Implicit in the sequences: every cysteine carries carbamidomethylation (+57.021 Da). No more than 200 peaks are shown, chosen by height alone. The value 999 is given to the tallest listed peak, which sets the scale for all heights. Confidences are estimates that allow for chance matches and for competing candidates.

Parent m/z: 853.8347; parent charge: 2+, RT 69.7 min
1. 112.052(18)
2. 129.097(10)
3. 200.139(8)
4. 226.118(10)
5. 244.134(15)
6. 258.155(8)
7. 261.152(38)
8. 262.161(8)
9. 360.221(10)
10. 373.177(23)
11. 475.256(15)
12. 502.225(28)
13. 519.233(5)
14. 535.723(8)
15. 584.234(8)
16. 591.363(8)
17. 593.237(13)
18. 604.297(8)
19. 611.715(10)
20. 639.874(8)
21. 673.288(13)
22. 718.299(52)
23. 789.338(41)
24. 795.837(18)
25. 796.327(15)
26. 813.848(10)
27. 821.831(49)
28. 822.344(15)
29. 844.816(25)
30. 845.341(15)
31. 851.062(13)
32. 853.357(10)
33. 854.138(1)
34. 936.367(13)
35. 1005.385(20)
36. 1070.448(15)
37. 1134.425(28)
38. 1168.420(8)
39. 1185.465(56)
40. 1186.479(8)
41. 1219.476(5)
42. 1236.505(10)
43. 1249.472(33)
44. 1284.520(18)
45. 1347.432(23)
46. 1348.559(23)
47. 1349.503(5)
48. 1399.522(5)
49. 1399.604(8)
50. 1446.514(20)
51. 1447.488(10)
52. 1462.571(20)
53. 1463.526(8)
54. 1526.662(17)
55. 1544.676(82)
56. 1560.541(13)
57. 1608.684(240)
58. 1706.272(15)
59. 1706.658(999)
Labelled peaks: 261.152 y(2) +NK | 360.221 y(3) +V | 475.256 y(4) +D | 604.297 y(5) +E | 258.155 b(2) +RT | 373.177 b(3) +D | 502.225 b(4) +E | 718.299 b(6) +SE | 789.338 b(7) +A | 936.367 b(8) +M[Oxidation] | 1347.432 b(11) +S[Phospho]ED | 1446.514 b(12) +V | 1560.541 b(13) +N | 244.134 y(2)-NH3 | 1236.505 y(11)-H3PO4 | 1005.385 b(9)-H3PO4 | 1134.425 b(10)-H3PO4 | 1249.472 b(11)-H3PO4 | 1348.559 b(12)-H3PO4 | 1462.571 b(13)-H3PO4 | 821.831 precursor-CH4SO^2+ | 844.816 precursor-H2O^2+ | 1706.658 precursor
Best match: RTDESEAM[Oxidation]S[Phospho]EDVNK (high, 99%)
Mods: oxidation on M8 and phosphorylation on S9 | Calculated monoisotopic mass: 1705.6502 Da | Precursor error: +2.7 ppm | Matched intensity: 68%

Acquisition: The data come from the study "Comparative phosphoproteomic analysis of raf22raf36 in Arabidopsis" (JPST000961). In terms of species, the sample is from Arabidopsis thaliana. Digested with trypsin. For these measurements the instrument was TripleTOF 5600.